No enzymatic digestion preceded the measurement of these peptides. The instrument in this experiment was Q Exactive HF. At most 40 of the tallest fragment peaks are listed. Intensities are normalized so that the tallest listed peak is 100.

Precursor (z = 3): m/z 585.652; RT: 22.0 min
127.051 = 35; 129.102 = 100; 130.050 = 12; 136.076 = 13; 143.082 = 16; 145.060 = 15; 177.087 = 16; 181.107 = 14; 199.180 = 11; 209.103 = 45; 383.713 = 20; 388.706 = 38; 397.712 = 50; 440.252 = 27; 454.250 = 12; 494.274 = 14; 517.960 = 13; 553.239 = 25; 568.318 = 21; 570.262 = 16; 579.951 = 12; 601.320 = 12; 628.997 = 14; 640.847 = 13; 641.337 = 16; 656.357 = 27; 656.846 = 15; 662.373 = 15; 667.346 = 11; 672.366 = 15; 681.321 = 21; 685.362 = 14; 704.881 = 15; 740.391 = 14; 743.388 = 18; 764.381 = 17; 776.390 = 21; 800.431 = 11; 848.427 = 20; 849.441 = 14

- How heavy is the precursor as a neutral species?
  1753.934 Da, which is the difference m/z − 1.00728 multiplied by 3.

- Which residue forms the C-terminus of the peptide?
  Serine (S).

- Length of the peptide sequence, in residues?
  Residue count: 17.

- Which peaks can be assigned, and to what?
  - 177.087: y(2)+ +AS
- 209.103: b(2)+ +HA
- 553.239: b(5)+ +SQE
- 681.321: b(6)+ +K
- 397.712: b(7)++ +L
- 454.250: b(8)++ +I
- 640.847: b(12)++
- 704.881: b(13)++ +Q
- 800.431: y(16)-H2O++
- 776.390: b(7)-H2O+
- 388.706: b(7)-H2O++
- 181.107: a(2)+

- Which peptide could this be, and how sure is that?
  HASQEKLISSAKQVAAS
How sure: confident

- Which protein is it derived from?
  Talin-1 (TLN1, Q9Y490), residues 2418 to 2434.

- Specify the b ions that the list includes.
  b2, b5, b6, b7, b8, b12 and b13.